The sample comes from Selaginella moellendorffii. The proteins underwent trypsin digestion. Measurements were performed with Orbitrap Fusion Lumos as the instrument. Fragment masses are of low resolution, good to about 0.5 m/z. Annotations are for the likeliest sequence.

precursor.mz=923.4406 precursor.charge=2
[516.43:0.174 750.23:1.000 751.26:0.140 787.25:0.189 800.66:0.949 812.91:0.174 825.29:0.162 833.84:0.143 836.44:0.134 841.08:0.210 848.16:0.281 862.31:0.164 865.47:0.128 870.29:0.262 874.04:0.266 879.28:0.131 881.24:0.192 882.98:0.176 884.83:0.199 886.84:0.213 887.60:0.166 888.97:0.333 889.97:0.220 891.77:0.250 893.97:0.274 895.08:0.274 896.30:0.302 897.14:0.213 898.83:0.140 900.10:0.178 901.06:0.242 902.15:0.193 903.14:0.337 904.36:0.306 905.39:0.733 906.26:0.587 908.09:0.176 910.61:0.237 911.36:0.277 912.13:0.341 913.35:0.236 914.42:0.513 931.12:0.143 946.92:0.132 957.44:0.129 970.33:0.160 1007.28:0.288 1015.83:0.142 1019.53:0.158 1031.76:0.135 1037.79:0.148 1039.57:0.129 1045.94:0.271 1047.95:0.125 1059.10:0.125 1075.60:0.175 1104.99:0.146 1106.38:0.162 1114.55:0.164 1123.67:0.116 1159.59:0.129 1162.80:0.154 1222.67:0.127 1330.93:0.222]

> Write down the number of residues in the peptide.
Residue count: 17.

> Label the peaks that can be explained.
516.43  y4+
1114.55  y10+
750.23  y14++
800.66  y15++
1075.60  b10+
914.42  precursor-H2O++

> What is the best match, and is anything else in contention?
FVTPDGDVDESPAPPFR
P(correct): 90%
Next best: none close